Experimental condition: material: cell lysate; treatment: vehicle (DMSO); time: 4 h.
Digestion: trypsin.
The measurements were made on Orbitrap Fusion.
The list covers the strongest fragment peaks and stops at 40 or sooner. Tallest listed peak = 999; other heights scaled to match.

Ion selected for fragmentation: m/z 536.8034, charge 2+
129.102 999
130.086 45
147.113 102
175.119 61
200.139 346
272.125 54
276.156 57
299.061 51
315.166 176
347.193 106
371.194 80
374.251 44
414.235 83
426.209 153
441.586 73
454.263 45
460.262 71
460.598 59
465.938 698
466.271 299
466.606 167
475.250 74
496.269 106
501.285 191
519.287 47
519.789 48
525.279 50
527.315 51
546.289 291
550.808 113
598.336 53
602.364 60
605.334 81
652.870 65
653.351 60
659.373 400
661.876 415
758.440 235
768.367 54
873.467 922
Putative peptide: AKDVLAQAEK
Assignment confidence: firm, 99%
Molecular formula: C46H81N13O16
Theoretical neutral mass: 1071.5924 Da
Mass error: -0.2 ppm
Share of listed intensity explained: 58%
From protein: Uncharacterized protein (CLOSTASPAR_06242, C0DAD9)
Taxon: [Clostridium] asparagiforme
Neutral mass: 1071.592 Da
Order not shown by the fragments: none
Matched peaks: 129.102 -> y1-H2O; 130.086 -> y1-NH3; 147.113 -> y1; 200.139 -> b2; 276.156 -> y2; 315.166 -> b3; 347.193 -> y3; 414.235 -> b4; 475.250 -> y4; 501.285 -> y9 2+; 527.315 -> b5; 546.289 -> y5; 659.373 -> y6; 758.440 -> y7; 873.467 -> y8